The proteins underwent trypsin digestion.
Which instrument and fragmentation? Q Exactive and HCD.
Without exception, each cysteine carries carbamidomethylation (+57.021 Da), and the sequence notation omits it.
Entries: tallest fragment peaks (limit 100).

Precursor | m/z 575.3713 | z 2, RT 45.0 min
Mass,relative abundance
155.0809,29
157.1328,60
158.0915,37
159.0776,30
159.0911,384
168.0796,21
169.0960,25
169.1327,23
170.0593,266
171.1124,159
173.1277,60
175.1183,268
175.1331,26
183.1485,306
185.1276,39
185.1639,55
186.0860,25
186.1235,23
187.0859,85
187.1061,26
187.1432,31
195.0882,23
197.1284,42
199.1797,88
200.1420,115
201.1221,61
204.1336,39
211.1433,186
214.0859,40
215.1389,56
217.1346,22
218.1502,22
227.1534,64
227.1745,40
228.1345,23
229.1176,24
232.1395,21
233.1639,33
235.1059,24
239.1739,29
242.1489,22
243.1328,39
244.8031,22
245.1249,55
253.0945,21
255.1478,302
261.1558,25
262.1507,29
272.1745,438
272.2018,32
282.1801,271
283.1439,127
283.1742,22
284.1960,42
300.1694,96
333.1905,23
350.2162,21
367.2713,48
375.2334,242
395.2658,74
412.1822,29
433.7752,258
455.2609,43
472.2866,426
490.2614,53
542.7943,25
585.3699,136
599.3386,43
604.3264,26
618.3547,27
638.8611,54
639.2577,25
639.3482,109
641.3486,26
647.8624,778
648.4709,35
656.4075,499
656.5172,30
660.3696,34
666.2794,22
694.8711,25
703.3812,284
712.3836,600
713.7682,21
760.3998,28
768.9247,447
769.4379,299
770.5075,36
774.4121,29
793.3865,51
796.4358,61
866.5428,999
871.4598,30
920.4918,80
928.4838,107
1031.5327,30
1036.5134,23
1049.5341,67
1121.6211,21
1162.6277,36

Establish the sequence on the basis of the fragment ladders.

The precursor sits at m/z 575.3713 with charge 2+, so the neutral mass is 1148.728 Da.

y ladder from the C-terminus, baseline water + proton = 19.018:
y1 175.1183: +156.1005 = R
y2 262.1507: +87.0324 = S
y3 375.2334: +113.0827 = L/I
y4 472.2866: +97.0532 = P
y5 585.3699: +113.0833 = L/I
y6 656.4075: +71.0376 = A
y8 866.5428: +210.1353 = maybe L/I + P; order not shown
How far from the last y ion to MH+? 283.19 = a stretch of undetermined residues

b ladder as read from the N-terminus, with a proton (1.007) as the base:
b2 171.1124: +170.1051 = maybe A + V, or G + L/I; order not shown
b3 284.1960: +113.0836 = L/I

Reading, N- to C-terminus: <gap 170.1051>L<gap 210.1353>ALPLSR (unresolved stretches are given as masses). I and L are not distinguished.

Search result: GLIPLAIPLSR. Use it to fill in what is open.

170.1051 = GL (calculated 170.106)
210.1353 = PL (calculated 210.137)
Total: 1148.728 Da calculated, 1148.728 Da from the precursor.

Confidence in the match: 0.99
Peak labels: y1-17 158.0915, b2 171.1124, y1 175.1183, y2-17 245.1249, y2 262.1507, PLA internal 282.1801, b3 284.1960, y3 375.2334, IPLA internal 395.2658, y8(2+) 433.7752, y4-17 455.2609, y4 472.2866, y5 585.3699, y6 656.4075, y8 866.5428